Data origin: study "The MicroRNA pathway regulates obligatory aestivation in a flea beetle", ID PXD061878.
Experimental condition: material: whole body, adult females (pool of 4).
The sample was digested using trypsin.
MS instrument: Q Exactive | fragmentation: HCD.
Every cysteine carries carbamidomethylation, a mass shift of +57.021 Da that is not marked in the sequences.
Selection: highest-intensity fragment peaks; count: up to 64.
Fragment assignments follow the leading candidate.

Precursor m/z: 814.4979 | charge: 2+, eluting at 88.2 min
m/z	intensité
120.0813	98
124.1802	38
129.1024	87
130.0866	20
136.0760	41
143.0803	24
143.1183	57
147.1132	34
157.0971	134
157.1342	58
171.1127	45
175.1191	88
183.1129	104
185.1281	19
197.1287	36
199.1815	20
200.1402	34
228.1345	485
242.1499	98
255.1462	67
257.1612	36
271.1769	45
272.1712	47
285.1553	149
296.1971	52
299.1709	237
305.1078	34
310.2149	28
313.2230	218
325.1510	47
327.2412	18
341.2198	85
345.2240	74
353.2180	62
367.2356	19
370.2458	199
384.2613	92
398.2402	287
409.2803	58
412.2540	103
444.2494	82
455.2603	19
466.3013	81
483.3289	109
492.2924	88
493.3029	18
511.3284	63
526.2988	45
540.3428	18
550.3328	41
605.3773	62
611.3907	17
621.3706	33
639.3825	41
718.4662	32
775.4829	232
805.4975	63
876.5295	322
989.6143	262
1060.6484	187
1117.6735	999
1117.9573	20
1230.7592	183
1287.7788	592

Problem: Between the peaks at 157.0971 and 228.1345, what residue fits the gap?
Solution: The peaks are 71.0374 apart, matching alanine (A) with residue mass 71.0371.

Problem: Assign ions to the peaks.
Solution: 175.1191 y1 +R | 345.2240 y3 +GL | 492.2924 y4 +F | 605.3773 y5 +I | 718.4662 y6 +L | 775.4829 y7 +G | 876.5295 y8 +T | 989.6143 y9 +L | 1060.6484 y10 +A | 1117.6735 y11 +G | 1230.7592 y12 +I | 1287.7788 y13 +G | 157.0971 b2 +VG | 228.1345 b3 +A | 341.2198 b4 +I | 398.2402 b5 +G | 511.3284 b6 +I | 639.3825 b8 +GA | 271.1769 y2-NH3 | 550.3328 b7-H2O | 621.3706 b8-H2O | 129.1024 a2 | 200.1402 a3 | 313.2230 a4 | 370.2458 a5 | 483.3289 a6 | 611.3907 a8 | 805.4975 p-H2O 2+ | 143.1183 internal IG-CO | 157.1342 internal AI-CO | 171.1127 internal IG | 185.1281 internal AI | 242.1499 internal GAI | 299.1709 internal GAIG | 120.0813 imm(F)

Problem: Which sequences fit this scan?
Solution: VGAIGIGALTGLIFGLR - near certain

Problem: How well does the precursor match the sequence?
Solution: The calculated value is m/z 814.4983, and the resulting error is -0.5 ppm.

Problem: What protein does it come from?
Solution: MICOS complex subunit (PSYICH_LOCUS14930, A0A9P0GNQ3), residues 120 to 136.

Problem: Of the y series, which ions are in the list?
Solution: y1, y3, y4, y5, y6, y7, y8, y9, y10, y11, y12 and y13.